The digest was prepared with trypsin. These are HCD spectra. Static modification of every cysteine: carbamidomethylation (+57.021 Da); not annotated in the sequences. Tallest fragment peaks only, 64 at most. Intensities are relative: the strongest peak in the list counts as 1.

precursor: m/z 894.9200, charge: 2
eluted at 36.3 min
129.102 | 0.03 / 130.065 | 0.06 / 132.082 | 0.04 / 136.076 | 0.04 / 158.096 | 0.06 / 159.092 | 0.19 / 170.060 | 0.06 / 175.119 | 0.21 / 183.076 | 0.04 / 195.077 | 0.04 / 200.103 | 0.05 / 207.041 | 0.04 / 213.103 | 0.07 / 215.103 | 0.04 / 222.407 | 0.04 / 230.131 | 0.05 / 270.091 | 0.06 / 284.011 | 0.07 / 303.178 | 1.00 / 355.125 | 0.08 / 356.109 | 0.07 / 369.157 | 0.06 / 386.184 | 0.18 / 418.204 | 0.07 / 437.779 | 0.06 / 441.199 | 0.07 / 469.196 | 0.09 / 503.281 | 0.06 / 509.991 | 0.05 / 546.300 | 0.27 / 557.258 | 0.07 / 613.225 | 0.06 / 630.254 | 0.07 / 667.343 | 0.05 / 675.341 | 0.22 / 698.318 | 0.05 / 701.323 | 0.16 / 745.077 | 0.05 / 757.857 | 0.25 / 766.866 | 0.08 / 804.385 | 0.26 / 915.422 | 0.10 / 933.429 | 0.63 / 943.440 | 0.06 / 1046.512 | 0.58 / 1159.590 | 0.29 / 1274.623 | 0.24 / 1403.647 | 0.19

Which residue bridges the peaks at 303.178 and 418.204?
A difference of 115.026 is observed; it matches aspartate (D), residue mass 115.027.

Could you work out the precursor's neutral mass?
It comes to 1787.825 Da, via (m/z − 1.00728) × 2.

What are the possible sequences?
WAQEDLLEEQ(deam)KDGAR - 99%

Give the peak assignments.
175.119 is y1, 303.178 is y3, 418.204 is y4, 546.300 is y5, 675.341 is y6, 804.385 is y7, 933.429 is y8, 1046.512 is y9, 1159.590 is y10, 1274.623 is y11, 386.184 is b3, 630.254 is b5, 915.422 is y8-H2O, 757.857 is y13-NH3^2, 369.157 is b3-NH3, 613.225 is b5-NH3, 230.131 is a2, 200.103 is internal-AQ, 159.092 is immonium W

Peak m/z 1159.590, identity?
m/z 1159.590 = y10; the last 10 residues (LLEEQKDGAR), charge 1+.